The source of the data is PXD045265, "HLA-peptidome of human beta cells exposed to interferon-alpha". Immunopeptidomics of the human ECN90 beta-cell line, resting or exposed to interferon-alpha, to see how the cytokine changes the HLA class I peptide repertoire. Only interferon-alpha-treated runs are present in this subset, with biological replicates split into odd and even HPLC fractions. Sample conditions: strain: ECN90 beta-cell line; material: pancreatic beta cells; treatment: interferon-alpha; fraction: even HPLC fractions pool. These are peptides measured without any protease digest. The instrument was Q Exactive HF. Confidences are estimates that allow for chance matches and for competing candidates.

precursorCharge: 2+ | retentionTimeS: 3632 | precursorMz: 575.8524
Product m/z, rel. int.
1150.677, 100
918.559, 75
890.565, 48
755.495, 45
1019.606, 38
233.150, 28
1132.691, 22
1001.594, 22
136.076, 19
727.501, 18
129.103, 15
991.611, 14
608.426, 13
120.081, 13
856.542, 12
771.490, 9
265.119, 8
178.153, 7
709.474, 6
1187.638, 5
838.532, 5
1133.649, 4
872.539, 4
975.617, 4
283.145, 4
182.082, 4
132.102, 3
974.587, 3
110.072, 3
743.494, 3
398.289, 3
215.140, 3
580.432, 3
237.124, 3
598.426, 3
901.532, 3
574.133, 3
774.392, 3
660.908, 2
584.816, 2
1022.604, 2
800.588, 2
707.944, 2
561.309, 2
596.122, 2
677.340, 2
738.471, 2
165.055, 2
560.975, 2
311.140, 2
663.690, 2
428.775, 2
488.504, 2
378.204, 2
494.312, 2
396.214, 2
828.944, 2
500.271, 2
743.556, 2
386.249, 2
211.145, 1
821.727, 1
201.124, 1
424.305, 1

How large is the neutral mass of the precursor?
1149.690 Da = 2 × (m/z − 1.00728).

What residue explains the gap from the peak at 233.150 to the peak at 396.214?
Gap 163.064: tyrosine (Y), residue mass 163.063.

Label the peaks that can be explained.
120.081: imm F, 132.102: y1, 136.076: imm Y, 211.145: int(LP), 215.140: y2-18, 233.150: y2, 237.124: int(YT-28), 265.119: int(YT), 283.145: int(FY-28), 311.140: int(FY), 378.204: y3-18, 396.214: y3, 398.289: b3, 580.432: a5, 608.426: b5, 727.501: a6, 738.471: b6-17, 755.495: b6, 890.565: a7, 901.532: b7-17, 918.559: b7, 991.611: a8, 1001.594: b8-18, 1019.606: b8, 1022.604: y8

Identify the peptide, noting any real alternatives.
KRLPLFYTL
Posterior probability: 99%

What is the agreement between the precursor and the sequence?
That is an error of -0.7 ppm, since the calculated m/z is 575.8528.